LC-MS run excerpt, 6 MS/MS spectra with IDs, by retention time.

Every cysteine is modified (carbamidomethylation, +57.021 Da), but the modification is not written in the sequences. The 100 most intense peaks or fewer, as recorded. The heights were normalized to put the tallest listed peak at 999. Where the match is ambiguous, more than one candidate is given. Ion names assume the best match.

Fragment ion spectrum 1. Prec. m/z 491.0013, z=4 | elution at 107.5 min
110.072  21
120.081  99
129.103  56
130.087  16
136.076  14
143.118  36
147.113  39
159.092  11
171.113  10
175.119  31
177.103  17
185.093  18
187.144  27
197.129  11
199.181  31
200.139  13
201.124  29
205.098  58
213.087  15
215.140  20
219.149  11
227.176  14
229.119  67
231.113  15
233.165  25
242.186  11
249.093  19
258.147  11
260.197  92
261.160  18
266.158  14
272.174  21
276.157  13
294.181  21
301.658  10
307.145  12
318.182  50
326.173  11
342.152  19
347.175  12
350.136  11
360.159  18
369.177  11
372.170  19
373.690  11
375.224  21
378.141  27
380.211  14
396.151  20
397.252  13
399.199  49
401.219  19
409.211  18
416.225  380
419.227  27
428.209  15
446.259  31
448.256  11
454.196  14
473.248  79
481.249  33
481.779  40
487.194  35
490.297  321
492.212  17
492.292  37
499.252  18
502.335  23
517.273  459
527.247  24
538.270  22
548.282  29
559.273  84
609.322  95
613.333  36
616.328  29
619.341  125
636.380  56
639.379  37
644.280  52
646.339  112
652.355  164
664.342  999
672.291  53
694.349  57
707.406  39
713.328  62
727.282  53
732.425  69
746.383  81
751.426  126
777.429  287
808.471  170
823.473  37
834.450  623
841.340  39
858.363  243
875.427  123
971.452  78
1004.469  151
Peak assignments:
147.113 y1
260.197 y2
375.224 y3
446.259 y4
609.322 y5
746.383 y6
373.690 y6^2
875.427 y7
1004.469 y8
559.273 y9^2
347.175 b3
129.103 y1-18
130.087 y1-17
242.186 y2-18
713.328 b7-18
110.072 imm. H
136.076 imm. Y
Best candidate: MKSPDATLLEEHYADLK (90%)
Chemical formula: C86H137N21O29S; Mass error: +7.6 ppm; Intensity explained: 13%; Cleavages seen: 10 of 16
Likely co-fragmented peptide: FGLFTPGSR/2 at m/z 491.26, with y1 175.119, b2 205.098, b3 318.182, y4 416.225, y5 517.273, y6 664.342, y7 777.429, y8 834.450

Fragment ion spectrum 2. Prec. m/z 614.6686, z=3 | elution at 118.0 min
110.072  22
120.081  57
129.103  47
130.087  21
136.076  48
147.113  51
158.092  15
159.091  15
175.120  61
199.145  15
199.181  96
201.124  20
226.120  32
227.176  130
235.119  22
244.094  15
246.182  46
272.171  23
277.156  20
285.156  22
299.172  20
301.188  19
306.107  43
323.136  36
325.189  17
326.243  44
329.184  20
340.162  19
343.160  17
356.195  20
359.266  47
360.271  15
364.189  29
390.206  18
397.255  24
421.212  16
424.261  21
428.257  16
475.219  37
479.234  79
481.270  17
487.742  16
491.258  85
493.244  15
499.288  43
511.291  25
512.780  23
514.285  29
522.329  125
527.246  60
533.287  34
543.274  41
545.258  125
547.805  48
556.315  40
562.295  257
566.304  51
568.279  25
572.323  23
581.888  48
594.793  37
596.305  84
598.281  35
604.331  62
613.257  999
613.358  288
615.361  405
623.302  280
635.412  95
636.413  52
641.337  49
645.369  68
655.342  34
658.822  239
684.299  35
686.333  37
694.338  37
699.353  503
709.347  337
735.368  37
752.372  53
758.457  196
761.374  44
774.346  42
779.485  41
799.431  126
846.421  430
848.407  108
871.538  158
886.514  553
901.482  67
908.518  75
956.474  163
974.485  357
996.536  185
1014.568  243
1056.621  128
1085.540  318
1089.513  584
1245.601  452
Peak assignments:
175.120 y1
491.258 y5
562.295 y6
699.353 y7
846.421 y8
974.485 y9
487.742 y9^2
1089.513 y10
545.258 y10^2
594.793 y11^2
1245.601 y12
623.302 y12^2
658.822 y13^2
709.347 y14^2
227.176 b2
326.243 b3
158.092 y1-17
956.474 y9-18
479.234 y9-17^2
199.181 a2
199.145 internal VV
201.124 internal VT
244.094 internal DQ
329.184 internal VTAG
343.160 internal VDQ
110.072 imm. H
120.081 imm. F
Best candidate: LLVVTAGVDQFHATSAGR (99%)
Chemical formula: C81H132N24O25; Mass error: +2.4 ppm; Intensity explained: 42%; Cleavages seen: 13 of 17

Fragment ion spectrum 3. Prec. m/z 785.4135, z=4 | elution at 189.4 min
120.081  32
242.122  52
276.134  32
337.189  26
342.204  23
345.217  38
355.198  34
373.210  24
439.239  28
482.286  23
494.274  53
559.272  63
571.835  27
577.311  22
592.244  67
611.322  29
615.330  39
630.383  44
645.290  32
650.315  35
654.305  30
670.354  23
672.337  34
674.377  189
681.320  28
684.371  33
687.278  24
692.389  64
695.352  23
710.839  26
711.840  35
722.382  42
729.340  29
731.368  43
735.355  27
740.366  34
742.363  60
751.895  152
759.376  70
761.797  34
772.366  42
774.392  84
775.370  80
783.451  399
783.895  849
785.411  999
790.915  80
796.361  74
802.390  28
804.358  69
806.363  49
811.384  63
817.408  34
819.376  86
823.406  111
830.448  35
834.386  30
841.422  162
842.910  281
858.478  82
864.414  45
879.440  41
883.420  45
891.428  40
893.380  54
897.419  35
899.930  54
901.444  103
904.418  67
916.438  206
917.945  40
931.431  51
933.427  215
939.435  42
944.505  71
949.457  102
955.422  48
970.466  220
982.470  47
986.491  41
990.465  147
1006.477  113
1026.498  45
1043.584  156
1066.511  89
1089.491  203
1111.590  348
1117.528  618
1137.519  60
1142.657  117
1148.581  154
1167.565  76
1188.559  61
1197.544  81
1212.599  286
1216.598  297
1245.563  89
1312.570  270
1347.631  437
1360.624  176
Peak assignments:
1089.491 y9
1188.559 y10
645.290 y11^2
1360.624 y12
842.910 y15^2
899.930 y16^2
949.457 y17^2
684.371 b6
944.505 b8
1043.584 b9
1142.657 b10
571.835 b10^2
897.419 y8-64
834.386 y15-17^2
891.428 y16-17^2
990.465 y18-17^2
785.411 prec^4
120.081 imm. F
Best candidate: ALKEQNIFVVVVNPNIATVQTSQHM[+15.9949]ADR (90%)
Chemical formula: C136H224N40O43S; Mass error: -1.4 ppm; Intensity explained: 24%; Cleavages seen: 11 of 27

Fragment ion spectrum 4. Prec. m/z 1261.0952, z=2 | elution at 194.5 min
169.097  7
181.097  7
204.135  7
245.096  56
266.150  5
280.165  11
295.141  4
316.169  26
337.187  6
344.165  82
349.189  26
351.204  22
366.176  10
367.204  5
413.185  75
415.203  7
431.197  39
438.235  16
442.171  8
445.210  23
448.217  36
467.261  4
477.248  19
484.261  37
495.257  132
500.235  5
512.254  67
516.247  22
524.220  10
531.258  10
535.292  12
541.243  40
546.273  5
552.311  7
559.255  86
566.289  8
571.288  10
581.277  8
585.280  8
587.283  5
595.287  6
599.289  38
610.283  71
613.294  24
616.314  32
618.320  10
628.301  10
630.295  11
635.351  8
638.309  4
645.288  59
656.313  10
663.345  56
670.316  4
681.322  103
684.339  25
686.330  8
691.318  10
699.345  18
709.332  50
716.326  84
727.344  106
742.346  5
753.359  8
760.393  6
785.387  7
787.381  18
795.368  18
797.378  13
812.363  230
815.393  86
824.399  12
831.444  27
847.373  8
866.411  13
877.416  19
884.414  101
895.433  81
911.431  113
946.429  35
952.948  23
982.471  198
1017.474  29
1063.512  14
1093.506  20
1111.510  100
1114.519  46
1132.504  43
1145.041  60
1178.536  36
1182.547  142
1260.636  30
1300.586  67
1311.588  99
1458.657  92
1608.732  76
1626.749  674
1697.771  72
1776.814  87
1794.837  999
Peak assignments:
204.135 y2
351.204 y3
438.235 y4
495.257 y5
610.283 y6
681.322 y7
812.363 y8
911.431 y9
982.471 y10
1111.510 y11
1182.547 y12
1311.588 y13
1458.657 y14
1626.749 y16
1697.771 y17
1794.837 y18
169.097 b2
266.150 b3
413.185 b4
512.254 b5
599.289 b6
727.344 b7
824.399 b8
895.433 b9
477.248 y5-18
1093.506 y11-18
1608.732 y16-18
1776.814 y18-18
952.948 y19-18^2
349.189 b4-64
581.277 b6-18
663.345 b7-64
709.332 b7-18
484.261 a5
571.288 a6
245.096 internal PM[+15.9949]
337.187 internal PAPA
344.165 internal PM[+15.9949]V
415.203 internal APM[+15.9949]V
431.197 internal PM[+15.9949]VS
445.210 internal PAFE
516.247 internal PAFEA
559.255 internal PM[+15.9949]VSQ
645.288 internal PAFEAE
Best candidate: PAPM[+15.9949]VSQPAPAFEAEAVMADGSFGK (99%)
Chemical formula: C111H169N27O36S2; Mass error: +3.7 ppm; Intensity explained: 78%; Cleavages seen: 21 of 24

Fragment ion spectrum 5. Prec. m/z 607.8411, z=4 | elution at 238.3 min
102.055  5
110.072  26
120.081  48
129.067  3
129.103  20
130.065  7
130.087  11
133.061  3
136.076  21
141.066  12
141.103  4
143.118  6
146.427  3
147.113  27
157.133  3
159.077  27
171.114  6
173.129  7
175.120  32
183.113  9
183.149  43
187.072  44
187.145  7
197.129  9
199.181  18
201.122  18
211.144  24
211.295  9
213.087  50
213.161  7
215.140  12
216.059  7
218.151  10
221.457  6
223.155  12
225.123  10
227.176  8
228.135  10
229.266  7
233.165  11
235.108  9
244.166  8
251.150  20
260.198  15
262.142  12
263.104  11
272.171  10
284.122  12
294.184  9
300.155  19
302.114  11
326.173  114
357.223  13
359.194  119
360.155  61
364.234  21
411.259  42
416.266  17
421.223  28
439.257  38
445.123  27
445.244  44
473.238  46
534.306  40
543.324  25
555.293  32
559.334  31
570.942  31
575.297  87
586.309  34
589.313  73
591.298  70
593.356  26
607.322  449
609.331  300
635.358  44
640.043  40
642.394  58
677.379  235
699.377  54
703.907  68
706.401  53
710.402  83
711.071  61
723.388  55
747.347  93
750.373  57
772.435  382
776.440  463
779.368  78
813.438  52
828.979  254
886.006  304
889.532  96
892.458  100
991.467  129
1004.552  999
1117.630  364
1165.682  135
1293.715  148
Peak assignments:
147.113 y1
262.142 y2
359.194 y3
1165.682 y10
1293.715 y11
703.907 y12^2
772.435 y13^2
828.979 y14^2
710.402 y18^3
187.072 b2
300.155 b3
129.103 y1-18
130.087 y1-17
723.388 b13-17^2
159.077 a2
326.173 internal LPD
360.155 internal PDF
364.234 internal LLH
439.257 internal LLPD
473.238 internal LPDF
102.055 imm. E
110.072 imm. H
120.081 imm. F
Best candidate: GELPDFLLHLQAQQRPLLPDK (99%)
Chemical formula: C111H178N30O31; Mass error: +3.2 ppm; Intensity explained: 26%; Cleavages seen: 10 of 20

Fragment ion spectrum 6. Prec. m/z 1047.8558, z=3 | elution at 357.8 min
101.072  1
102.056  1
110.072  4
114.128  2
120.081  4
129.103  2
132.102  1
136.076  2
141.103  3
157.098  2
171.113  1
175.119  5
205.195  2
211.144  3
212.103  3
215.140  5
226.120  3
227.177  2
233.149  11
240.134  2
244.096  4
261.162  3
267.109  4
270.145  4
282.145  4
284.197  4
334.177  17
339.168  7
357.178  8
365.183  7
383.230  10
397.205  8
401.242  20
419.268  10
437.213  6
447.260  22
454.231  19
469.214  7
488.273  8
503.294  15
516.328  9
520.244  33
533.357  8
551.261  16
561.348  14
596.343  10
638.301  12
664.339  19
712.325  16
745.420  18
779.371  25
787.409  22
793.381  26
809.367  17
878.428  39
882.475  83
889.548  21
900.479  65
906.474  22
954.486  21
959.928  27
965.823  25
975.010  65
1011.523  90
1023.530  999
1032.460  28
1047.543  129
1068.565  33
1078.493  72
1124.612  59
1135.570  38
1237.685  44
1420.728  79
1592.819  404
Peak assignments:
175.119 y1
503.294 y4
745.420 y6
882.475 y7
1011.523 y8
1124.612 y9
1237.685 y10
1592.819 y13
975.010 y17^2
1023.530 y18^2
157.098 b2
226.120 b3-18
469.214 b6-18
1078.493 b11-18
129.103 a2
211.144 internal LP
227.177 internal IL
261.162 internal FL
267.109 internal EH
270.145 internal TAP
282.145 internal PPS
357.178 internal PSTA
454.231 internal PPSTA
101.072 imm. Q
102.056 imm. E
110.072 imm. H
120.081 imm. F
Best candidate: VGSGEGSFDFLPPSTAPEEILEHLESLQR (90%)
Chemical formula: C139H213N35O48; Mass error: +4.9 ppm; Intensity explained: 68%; Cleavages seen: 11 of 28

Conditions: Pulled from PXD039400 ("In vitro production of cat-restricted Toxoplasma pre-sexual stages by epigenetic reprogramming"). Species in the dataset: Homo sapiens and Toxoplasma gondii RH. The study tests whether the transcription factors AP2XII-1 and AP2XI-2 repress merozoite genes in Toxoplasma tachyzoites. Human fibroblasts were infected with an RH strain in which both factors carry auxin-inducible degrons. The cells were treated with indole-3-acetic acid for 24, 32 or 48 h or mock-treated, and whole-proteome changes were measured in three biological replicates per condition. Infected human fibroblasts were lysed in cell lysis buffer. Proteins were stacked on a NuPAGE gel and digested in-gel with trypsin. NanoLC-MS/MS used a 200 cm µPAC column, a 360-min gradient and a Q Exactive HF. Recorded for this sample: strain: RH AP2XII-1 mAID / AP2XI-2 mAID; material: infected human foreskin fibroblast cells; genotype: AP2XII-1 and AP2XI-2 conditional double knockdown (auxin-inducible degron); treatment: indole-3-acetic acid (AP2 depletion); time: 48 h; medium: DMEM with 10% fetal bovine serum. Digestion enzyme: trypsin. Which instrument? Q Exactive HF.